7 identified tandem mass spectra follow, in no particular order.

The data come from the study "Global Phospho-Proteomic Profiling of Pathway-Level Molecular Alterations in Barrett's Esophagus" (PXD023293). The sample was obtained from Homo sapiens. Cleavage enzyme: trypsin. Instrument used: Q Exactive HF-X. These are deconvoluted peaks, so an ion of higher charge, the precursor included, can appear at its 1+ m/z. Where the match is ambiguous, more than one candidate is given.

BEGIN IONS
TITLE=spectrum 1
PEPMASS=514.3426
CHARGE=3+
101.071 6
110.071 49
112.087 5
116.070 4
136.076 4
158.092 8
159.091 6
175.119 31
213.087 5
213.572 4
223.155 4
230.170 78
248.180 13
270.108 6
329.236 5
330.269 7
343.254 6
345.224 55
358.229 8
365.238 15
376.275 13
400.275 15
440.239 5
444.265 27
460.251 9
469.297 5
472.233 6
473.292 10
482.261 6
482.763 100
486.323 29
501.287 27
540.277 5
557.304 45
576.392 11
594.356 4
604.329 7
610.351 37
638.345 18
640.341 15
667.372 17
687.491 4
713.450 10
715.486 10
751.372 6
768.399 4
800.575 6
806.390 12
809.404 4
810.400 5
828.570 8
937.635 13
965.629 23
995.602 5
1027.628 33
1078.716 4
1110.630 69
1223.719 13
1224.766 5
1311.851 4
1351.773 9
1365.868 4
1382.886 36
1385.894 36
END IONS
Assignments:
376.275,y1 +K(tmt)
576.392,y3 +IS
713.450,y4 +H
358.229,b1 +(tmt)-Q
715.486,b2 +K(tmt)
828.570,b3 +I
965.629,b4 +H
1078.716,b5 +I
223.155,y2-H2O++
687.491,a2
800.575,a3
937.635,a4
101.071,imm(Q)
110.071,imm(H)
230.170,intact tag
Best hit: (tmt)-QK(tmt)IHISK(tmt)
Conf.: highly likely
Monoisotopic mass: 1540.0069 Da
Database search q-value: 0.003
Order not fixed by the main ion series: none

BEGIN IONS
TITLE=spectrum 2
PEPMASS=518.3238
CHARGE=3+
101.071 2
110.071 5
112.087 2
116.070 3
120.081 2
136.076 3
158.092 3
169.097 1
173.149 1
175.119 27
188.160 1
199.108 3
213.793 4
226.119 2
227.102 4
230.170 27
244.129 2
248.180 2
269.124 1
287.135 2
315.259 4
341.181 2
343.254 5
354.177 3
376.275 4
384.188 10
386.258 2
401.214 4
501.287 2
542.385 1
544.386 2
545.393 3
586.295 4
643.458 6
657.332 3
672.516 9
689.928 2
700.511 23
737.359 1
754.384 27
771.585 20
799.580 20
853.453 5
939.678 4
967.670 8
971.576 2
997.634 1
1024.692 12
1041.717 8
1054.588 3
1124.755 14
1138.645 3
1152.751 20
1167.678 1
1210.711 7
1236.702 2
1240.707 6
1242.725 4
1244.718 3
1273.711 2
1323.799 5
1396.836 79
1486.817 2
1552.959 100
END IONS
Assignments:
175.119,y1 +R
401.214,y3 +PE
586.295,y5 +GQ
657.332,y6 +A
754.384,y7 +P
853.453,y8 +V
1210.711,y9 +K(tmt)
343.254,b1 +(tmt)-L
700.511,b2 +K(tmt)
799.580,b3 +V
967.670,b5 +PA
1024.692,b6 +G
1152.751,b7 +Q
689.928,b9++ +PE
158.092,y1-NH3
287.135,y2-NH3
384.188,y3-NH3
737.359,y7-NH3
315.259,a1
672.516,a2
771.585,a3
939.678,a5
1124.755,a7
1552.959,parent
226.119,internal-PAG
354.177,internal-PAGQ
101.071,imm(Q)
112.087,imm(R-NH3)
230.170,intact tag
Best hit: (tmt)-LK(tmt)VPAGQPER
Conf.: almost certain
Monoisotopic mass: 1551.9503 Da
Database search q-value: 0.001
Protein: Ubiquitin-like modifier-activating enzyme 7 (UBA7, P41226)
Order not fixed by the main ion series: P8-E9

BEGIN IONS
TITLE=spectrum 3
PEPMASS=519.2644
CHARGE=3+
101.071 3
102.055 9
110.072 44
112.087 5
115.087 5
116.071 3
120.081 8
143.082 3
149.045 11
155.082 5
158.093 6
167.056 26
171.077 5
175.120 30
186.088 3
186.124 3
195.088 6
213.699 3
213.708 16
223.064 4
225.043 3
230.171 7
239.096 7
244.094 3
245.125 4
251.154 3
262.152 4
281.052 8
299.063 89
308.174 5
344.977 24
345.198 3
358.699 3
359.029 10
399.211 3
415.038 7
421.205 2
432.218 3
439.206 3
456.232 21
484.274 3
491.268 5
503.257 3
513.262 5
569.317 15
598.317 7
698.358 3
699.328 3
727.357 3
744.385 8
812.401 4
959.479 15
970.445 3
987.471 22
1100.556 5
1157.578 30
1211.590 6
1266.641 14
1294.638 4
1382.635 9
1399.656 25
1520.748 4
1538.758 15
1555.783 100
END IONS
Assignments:
175.120,y1 +R
262.152,y2 +S
399.211,y3 +H
456.232,y4 +G
569.317,y5 +I
698.358,y6 +E
812.401,y7 +N
1211.590,y10 +RNE
345.198,b1 +(tmt)-D
251.154,b2++ +R
308.174,b3++ +N
744.385,b4 +E
987.471,b6 +NE
1100.556,b7 +I
1157.578,b8 +G
1294.638,b9 +H
158.093,y1-NH3
245.125,y2-NH3
439.206,y4-NH3
484.274,b2-NH3
598.317,b3-NH3
727.357,b4-NH3
421.205,b5-NH3++
970.445,b6-NH3
959.479,a6
1266.641,a9
513.262,parent-H2O+++
1555.783,parent
102.055,imm(E)
110.072,imm(H)
112.087,imm(R-NH3)
230.171,intact tag
Best hit: (tmt)-DRNENEIGHSR
Conf.: almost certain
Monoisotopic mass: 1554.7702 Da
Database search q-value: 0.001
Protein: Sideroflexin-2 (SFXN2, Q96NB2)
Order not fixed by the main ion series: none

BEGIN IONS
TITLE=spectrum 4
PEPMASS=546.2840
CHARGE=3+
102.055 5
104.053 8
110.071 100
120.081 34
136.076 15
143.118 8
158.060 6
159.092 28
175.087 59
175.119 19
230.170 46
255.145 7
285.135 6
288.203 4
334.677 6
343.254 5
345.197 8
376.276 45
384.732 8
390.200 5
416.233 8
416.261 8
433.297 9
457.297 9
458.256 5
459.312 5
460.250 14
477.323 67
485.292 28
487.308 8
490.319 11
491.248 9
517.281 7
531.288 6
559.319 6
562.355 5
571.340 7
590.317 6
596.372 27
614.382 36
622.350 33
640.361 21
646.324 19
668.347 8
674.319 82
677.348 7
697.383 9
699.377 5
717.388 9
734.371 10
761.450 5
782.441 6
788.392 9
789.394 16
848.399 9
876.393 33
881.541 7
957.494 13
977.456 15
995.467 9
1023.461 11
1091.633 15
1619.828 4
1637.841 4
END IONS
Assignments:
175.119,y1 +R
460.250,y4 +TSP
559.319,y5 +V
717.388,y7 +GT
390.200,b1 +(tmt)-C(cam)
491.248,b2 +T
590.317,b3 +V
677.348,b4 +S
734.371,b5 +G
255.145,y2-NH3
699.377,y7-H2O
159.092,imm(W)
230.170,intact tag
Best hit: (tmt)-C(cam)TVSGWGTVTSPR
Conf.: highly likely
Monoisotopic mass: 1635.8242 Da
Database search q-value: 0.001
Protein: Kallikrein-8 (KLK8, O60259)
Order not fixed by the main ion series: G7-T8, T10-P12

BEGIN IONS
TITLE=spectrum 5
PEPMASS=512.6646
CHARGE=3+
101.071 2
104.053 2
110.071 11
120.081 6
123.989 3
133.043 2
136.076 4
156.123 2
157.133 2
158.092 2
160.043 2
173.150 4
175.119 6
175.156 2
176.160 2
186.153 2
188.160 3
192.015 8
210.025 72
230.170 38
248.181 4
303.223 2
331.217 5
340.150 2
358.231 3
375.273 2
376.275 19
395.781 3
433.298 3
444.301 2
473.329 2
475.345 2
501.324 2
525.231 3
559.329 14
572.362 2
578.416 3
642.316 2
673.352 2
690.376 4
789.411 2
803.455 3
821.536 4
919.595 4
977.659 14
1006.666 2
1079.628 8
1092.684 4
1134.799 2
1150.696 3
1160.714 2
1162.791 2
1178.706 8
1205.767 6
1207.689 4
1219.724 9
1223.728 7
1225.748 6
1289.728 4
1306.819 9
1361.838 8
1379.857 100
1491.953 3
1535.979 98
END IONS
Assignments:
376.275,y1 +K(tmt)
977.659,y4 +MIK(tmt)
1092.684,y5 +D
1205.767,y6 +L
331.217,b1 +(tmt)-T
444.301,b2 +L
559.329,b3 +D
690.376,b4 +M
803.455,b5 +I
1160.714,b6 +K(tmt)
303.223,a1
1535.979,parent
104.053,imm(M)
230.170,intact tag
Best hit: (tmt)-TLDMIK(tmt)K(tmt)
Conf.: highly likely
Monoisotopic mass: 1534.9725 Da
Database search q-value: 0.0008
Order not fixed by the main ion series: none

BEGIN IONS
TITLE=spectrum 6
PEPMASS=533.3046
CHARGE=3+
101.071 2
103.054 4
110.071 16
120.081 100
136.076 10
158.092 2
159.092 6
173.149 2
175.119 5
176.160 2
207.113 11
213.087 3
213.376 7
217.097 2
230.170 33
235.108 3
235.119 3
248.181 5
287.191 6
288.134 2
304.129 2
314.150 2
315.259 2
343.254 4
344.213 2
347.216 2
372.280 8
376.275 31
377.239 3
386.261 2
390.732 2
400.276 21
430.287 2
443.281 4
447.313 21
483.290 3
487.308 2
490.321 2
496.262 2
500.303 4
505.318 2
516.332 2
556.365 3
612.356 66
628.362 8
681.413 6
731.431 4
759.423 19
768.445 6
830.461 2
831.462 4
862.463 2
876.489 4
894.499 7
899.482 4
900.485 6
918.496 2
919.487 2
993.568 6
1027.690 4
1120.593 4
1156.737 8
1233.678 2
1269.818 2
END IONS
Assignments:
376.275,y1 +K(tmt)
447.313,y2 +A
681.413,y4 +FS
768.445,y5 +S
287.191,b1 +(tmt)-G
400.276,b2 +L
612.356,b4 +PD
759.423,b5 +F
830.461,b6 +A
430.287,y2-NH3
516.332,y3-H2O
899.482,b7-H2O
372.280,a2
731.431,a5
207.113,internal-SF-CO
213.087,internal-PD
217.097,internal-SF-H2O
235.108,internal-SF
120.081,imm(F)
230.170,intact tag
Best hit: (tmt)-GLPDFASFSAK(tmt)
Conf.: almost certain
Monoisotopic mass: 1596.8917 Da
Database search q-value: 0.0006
Protein: Peroxisomal 2,4-dienoyl-CoA reductase [(3E)-enoyl-CoA-producing] (DECR2, Q9NUI1)
Order not fixed by the main ion series: P3-D4, F8-S9

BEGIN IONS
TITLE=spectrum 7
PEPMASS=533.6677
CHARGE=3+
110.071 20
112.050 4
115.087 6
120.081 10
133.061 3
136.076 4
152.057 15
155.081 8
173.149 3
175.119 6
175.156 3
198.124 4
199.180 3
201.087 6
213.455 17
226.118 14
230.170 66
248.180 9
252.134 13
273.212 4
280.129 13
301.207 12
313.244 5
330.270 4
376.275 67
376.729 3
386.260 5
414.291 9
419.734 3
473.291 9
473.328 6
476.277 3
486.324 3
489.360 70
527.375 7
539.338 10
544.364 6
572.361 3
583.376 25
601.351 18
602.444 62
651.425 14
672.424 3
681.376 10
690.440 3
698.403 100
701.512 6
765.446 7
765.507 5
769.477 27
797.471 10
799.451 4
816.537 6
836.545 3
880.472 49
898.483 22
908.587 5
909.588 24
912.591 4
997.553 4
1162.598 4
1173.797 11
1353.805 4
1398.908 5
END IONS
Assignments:
376.275,y1 +K(tmt)
489.360,y2 +I
602.444,y3 +I
701.512,y4 +V
816.537,y5 +D
1173.797,y6 +K(tmt)
651.425,y7++ +Q
1398.908,y8 +P
201.087,b2 +(ac)-GT
898.483,b6
997.553,b7 +V
280.129,b3-H2O
765.446,b5-H2O
880.472,b6-H2O
572.361,internal-K(tmt)DV
583.376,internal-PQK(tmt)
601.351,internal-QK(tmt)D
698.403,internal-PQK(tmt)D
797.471,internal-PQK(tmt)DV
230.170,intact tag
Best hit: (ac)-GTPQK(tmt)DVIIK(tmt)
Conf.: almost certain
Monoisotopic mass: 1597.9809 Da
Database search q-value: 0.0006
Protein: Geranylgeranyl transferase type-2 subunit beta (RABGGTB, P53611)
Order not fixed by the main ion series: G1-T2